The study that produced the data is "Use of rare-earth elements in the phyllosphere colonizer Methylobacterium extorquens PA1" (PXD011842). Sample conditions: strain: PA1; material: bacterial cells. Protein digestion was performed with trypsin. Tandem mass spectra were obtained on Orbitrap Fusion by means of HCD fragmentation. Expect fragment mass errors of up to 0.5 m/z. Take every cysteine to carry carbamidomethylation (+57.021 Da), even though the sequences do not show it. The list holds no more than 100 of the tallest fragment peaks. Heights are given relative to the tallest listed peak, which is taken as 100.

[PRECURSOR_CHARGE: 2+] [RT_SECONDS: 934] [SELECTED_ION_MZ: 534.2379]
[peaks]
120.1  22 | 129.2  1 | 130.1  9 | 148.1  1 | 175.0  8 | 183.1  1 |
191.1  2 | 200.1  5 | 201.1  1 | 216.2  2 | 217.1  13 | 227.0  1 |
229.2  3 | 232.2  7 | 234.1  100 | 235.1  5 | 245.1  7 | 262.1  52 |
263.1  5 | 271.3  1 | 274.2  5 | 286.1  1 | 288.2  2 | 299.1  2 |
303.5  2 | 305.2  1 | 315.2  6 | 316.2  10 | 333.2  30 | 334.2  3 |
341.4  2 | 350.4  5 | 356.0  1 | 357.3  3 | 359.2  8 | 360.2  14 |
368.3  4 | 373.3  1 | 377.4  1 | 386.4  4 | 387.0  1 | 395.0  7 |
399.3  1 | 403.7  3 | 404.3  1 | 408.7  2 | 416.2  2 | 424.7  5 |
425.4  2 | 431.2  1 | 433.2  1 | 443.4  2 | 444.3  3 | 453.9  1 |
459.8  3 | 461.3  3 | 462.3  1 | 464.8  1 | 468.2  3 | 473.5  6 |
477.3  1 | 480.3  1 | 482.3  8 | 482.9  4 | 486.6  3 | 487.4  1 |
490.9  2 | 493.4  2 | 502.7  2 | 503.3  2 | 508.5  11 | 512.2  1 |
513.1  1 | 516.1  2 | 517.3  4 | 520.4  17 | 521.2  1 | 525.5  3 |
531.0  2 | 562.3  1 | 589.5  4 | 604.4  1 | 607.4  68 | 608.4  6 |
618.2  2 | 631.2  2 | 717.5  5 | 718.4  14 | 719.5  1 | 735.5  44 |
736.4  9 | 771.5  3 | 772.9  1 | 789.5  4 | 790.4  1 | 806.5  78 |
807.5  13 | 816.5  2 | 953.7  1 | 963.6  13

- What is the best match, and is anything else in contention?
  NFAQSCGAGR, probability 0.99

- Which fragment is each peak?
  y1 (175.0) | y2 (232.2) | y4 (360.2) | y5 (520.4) | y6 (607.4) | y7 (735.5) | y8 (806.5) | b2 (262.1) | b3 (333.2) | b4 (461.3) | y7-NH3 (718.4) | b2-NH3 (245.1) | b3-H2O (315.2) | b3-NH3 (316.2) | b4-NH3 (444.3) | a2 (234.1) | Imm-F (120.1) | y5 M+1 (521.2) | y6 M+1 (608.4) | y7-NH3 M+1 (719.5) | y7 M+1 (736.4) | y8 M+1 (807.5)

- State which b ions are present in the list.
  b2, b3 and b4.

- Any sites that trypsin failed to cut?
  No.